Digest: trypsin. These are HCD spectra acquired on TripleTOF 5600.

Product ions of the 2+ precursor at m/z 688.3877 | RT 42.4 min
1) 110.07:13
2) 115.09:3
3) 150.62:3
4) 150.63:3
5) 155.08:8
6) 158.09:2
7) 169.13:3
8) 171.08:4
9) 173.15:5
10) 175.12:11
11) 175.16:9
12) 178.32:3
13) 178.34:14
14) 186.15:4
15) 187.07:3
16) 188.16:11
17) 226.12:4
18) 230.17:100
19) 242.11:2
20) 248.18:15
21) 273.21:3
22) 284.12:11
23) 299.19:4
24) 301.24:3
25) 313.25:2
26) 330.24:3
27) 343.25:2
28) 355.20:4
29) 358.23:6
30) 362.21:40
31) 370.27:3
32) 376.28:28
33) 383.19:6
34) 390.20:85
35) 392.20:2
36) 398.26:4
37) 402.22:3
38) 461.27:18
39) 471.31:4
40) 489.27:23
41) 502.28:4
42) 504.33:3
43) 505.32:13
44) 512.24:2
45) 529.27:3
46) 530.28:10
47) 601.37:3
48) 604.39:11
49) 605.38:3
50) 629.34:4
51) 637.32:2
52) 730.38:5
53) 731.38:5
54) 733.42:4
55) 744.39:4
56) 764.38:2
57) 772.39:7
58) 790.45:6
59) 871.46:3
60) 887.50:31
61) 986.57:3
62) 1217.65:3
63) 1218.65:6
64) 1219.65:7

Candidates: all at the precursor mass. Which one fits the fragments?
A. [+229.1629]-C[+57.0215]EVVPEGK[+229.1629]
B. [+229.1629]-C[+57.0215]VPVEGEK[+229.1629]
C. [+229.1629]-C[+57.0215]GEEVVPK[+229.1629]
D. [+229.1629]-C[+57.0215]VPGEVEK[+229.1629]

D, namely [+229.1629]-C[+57.0215]VPGEVEK[+229.1629]. Per candidate, the matched b and y ions number 3 for A, 8 for B, 3 for C and 11 for D.

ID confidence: 0.99
Peak labels: 376.28 y1; 505.32 y2; 604.39 y3; 733.42 y4; 790.45 y5; 887.50 y6; 986.57 y7; 390.20 b1; 489.27 b2; 772.39 b5; 871.46 b6; 362.21 a1; 461.27 a2; 744.39 a5; 155.08 internal PG; 187.07 internal GE; 284.12 internal PGE; 383.19 internal VPGE; 512.24 internal PGEVE; 230.17 cleaved tag